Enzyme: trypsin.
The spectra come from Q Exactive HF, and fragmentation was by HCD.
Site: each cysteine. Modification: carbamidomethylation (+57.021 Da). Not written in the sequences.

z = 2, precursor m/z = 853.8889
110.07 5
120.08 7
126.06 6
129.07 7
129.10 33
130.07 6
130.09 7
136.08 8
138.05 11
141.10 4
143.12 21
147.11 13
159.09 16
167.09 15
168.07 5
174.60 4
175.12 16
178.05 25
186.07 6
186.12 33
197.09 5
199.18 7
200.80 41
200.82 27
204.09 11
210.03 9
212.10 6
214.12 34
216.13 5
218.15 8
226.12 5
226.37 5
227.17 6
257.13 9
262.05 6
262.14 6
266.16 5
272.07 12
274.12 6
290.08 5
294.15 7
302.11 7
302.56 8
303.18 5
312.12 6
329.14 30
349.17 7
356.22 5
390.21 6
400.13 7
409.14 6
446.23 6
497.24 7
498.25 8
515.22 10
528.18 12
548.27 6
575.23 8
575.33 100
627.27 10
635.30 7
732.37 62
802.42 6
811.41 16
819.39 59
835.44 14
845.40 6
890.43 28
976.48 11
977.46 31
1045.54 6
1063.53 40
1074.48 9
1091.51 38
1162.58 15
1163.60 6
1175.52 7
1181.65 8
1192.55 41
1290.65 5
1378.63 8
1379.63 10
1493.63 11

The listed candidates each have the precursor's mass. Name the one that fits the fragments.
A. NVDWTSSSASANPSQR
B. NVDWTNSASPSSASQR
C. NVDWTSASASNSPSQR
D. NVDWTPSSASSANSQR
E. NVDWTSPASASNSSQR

Answer: B
Number of matched b and y ions: 9 for A, 14 for B, 9 for C, 9 for D and 9 for E.

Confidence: firm, 99%
Identified fragments: 732.37 y7+ | 819.39 y8+ | 1192.55 y12+ | 1091.51 y11+ | 214.12 b2+ | 186.12 a2+ | 977.46 y10+ | 329.14 b3+ | 890.43 y9+ | 175.12 y1+ | 159.09 Imm-W | 1379.63 y13+ M+1 | 515.22 b4+ | 1074.48 y11-NH3+ | 1378.63 y13+ | 1175.52 y12-NH3+ | 635.30 y6+ | 390.21 y3+ | 312.12 b3-NH3+ | 197.09 b2-NH3+ | 303.18 y2+